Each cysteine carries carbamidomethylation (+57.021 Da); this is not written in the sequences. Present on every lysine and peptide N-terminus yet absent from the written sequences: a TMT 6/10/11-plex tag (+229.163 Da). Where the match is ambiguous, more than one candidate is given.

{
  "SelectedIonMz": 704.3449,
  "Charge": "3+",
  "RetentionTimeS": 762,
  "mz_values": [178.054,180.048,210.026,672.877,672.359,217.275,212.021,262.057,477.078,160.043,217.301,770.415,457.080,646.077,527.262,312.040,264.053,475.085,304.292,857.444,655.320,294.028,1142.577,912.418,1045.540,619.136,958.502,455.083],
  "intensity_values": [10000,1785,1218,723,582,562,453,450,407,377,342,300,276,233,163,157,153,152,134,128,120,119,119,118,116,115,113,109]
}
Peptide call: CHQQEGPSTSPQIQER - very likely, 90%
Mods: only the fixed ones
Calculated mass: 2110.0065 Da
Error: +3.0 ppm
Intensity explained: 6%
Cleavages seen: 8 of 15
Measured neutral mass: 2110.013 Da
Residues the ladder does not order: C1-H2, Q4-E5, P11-R16
Peak assignments: 770.415 = y6; 857.444 = y7; 958.502 = y8; 1045.540 = y9; 1142.577 = y10; 527.262 = b2; 655.320 = b3; 912.418 = b5

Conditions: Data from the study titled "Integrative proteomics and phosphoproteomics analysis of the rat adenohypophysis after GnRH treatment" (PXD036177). The biological material was derived from Rattus norvegicus. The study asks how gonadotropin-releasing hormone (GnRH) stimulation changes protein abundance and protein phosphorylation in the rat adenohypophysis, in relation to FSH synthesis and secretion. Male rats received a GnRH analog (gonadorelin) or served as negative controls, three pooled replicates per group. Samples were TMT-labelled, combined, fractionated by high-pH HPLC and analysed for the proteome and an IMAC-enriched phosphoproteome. Recorded for this sample: material: adenohypophysis; multiplexed conditions: negative control and GnRH (gonadorelin) treated. Digestion was done with trypsin. Acquired on Q Exactive HF with HCD.